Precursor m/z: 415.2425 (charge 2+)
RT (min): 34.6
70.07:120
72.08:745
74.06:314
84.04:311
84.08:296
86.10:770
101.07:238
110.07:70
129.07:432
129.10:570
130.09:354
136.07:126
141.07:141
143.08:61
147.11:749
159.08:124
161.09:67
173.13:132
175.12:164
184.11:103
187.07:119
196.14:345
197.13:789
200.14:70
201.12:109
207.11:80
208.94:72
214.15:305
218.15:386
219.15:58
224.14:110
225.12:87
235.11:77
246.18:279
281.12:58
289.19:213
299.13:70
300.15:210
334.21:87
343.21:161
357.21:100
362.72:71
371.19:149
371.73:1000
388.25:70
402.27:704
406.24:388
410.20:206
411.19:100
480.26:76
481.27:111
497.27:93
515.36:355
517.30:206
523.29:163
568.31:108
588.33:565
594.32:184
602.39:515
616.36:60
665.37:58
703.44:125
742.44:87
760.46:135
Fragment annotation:
ion	m/z
y1+ +K	147.11
y2+ +A	218.15
y3+ +A	289.19
y4+ +L	402.27
y5+ +D	517.30
y6+ +A	588.33
y1-H2O+	129.10
y1-NH3+	130.09
y2-H2O+	200.14
y2-NH3+	201.12
b2-H2O+	224.14
b2-NH3+	225.12
b4-H2O+	410.20
b4-NH3+	411.19
b5-H2O+	523.29
b6-H2O+	594.32
a1+	101.07
a2+	214.15
p-H2O++	406.24
int. IAD	300.15
int. ADLA	371.19
imm. Q-NH3	84.04
imm. K-NH3	84.08
imm. L/I	86.10
Sequences that fit:
1. QIADLAAK | 0.99
Mods: none
Calculated mass: 828.4705 Da
Precursor mass error: -0.1 ppm
Matched intensity: 49%
Backbone bonds with an ion: 6 of 7
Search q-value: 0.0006
Taxon: Amycolatopsis mediterranei
Observed mass: 828.470 Da
Stretches of unproven order: Q1-I2

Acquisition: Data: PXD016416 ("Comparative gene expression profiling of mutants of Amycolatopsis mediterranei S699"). The biological source of the sample is Amycolatopsis mediterranei S699. Recorded for this sample: material: cells. Cleavage enzyme: trypsin. Instrument for these spectra: Q Exactive.